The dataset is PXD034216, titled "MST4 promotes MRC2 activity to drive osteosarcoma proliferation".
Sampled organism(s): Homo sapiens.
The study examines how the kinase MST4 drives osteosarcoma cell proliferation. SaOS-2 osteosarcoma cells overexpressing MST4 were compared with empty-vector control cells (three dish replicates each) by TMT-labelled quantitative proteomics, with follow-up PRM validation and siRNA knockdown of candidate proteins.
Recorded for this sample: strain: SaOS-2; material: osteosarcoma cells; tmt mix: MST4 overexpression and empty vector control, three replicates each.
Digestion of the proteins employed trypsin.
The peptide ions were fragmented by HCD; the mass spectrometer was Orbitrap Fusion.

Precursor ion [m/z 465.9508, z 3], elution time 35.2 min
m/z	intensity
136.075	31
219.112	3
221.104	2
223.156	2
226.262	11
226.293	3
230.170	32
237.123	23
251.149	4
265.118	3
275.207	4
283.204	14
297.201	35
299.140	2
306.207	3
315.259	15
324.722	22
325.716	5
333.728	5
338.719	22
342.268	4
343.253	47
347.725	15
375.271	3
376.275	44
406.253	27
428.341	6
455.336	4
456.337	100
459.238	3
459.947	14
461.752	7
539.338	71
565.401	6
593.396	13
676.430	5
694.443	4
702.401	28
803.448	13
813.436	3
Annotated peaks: {"136.075": "Imm-Y", "223.156": "internal-LH-CO", "230.170": "tag ion", "237.123": "internal-TY-CO", "251.149": "internal-LH", "265.118": "internal-TY", "297.201": "b3++", "315.259": "a1", "338.719": "b4-H2O++", "343.253": "b1", "347.725": "b4++", "376.275": "y1", "428.341": "a2", "456.337": "b2", "459.947": "precursor-H2O+++", "461.752": "y5-H2O++", "539.338": "y2", "565.401": "a3", "593.396": "b3", "676.430": "b4-H2O", "694.443": "b4", "702.401": "y3", "803.448": "y4"}
Best hit: (tmt)-ILHTYYK(tmt)
Estimated probability: 0.99
Theoretical neutral mass: 1394.8328 Da | Intensity explained: 82% | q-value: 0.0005 | Precursor neutral mass: 1394.831 Da